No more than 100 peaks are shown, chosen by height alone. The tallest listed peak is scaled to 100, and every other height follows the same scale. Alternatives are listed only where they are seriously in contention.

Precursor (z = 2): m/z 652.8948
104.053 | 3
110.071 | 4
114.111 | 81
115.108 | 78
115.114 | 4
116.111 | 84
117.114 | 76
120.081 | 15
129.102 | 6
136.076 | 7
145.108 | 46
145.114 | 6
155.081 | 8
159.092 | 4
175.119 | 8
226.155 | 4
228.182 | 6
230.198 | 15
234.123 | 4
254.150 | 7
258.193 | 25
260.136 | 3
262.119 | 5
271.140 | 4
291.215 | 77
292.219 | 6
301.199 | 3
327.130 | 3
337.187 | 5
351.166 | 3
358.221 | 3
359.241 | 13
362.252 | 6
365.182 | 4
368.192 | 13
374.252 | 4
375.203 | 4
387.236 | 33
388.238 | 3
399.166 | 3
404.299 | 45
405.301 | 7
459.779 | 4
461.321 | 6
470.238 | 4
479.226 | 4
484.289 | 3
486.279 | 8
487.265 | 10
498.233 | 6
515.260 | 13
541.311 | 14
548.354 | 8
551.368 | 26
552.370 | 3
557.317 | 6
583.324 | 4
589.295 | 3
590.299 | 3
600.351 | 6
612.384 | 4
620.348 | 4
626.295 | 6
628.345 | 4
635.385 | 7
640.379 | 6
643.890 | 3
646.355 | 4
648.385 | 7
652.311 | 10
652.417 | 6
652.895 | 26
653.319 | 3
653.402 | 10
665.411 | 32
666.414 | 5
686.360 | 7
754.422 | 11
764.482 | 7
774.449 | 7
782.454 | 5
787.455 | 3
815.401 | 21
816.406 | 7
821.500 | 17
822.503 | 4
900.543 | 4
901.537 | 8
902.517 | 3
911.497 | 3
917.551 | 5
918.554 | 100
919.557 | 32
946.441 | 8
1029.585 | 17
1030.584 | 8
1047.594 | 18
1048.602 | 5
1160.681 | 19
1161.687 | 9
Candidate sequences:
- (+144.10)-IEPGVNFLK(+144.10) | 0.99
Molecular formula: C56[13C]6H101N13[15N]2O15
Calculated monoisotopic mass: 1303.7744 Da
Precursor mass error: +0.5 ppm
Explained intensity: 78%
Cleavages seen: 8 of 8
From protein: Vesicular integral-membrane protein VIP36 (Lman2, Q9DBH5)
Residues: 294-302
Measured neutral mass: 1303.775 Da
Interpreted peaks:
  291.215 y1
  404.299 y2
  551.368 y3
  665.411 y4
  764.482 y5
  821.500 y6
  918.554 y7
  459.779 y7++
  1047.594 y8
  258.193 b1
  387.236 b2
  484.289 b3
  541.311 b4
  640.379 b5
  754.422 b6
  648.385 y4-NH3
  1029.585 y8-H2O
  230.198 a1
  359.241 a2
  612.384 a5
  643.890 p-H2O++
  652.895 p++
  155.081 PG internal
  234.123 NF-CO internal
  254.150 PGV internal
  262.119 NF internal
  271.140 GVN internal
  368.192 PGVN internal
  375.203 NFL internal
  515.260 PGVNF internal
  628.345 PGVNFL internal
  120.081 imm(F)
  145.108 tag ion
  114.111 reporter ion
  115.108 reporter ion
  115.114 reporter ion
  116.111 reporter ion
  117.114 reporter ion
  292.219 y1 iso1
  388.238 b2 iso1
  405.301 y2 iso1
  552.370 y3 iso1
  653.402 p++ iso1
  666.414 y4 iso1
  822.503 y6 iso1
  919.557 y7 iso1
  1030.584 y8-H2O iso1
  1048.602 y8 iso1

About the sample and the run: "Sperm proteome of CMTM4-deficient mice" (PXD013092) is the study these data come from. The specimen is from Mus musculus. Recorded for this sample: material: sperm; itraq mix: Cmtm4 knockout and wild type. Digestion was done with trypsin. Source instrument: Q Exactive.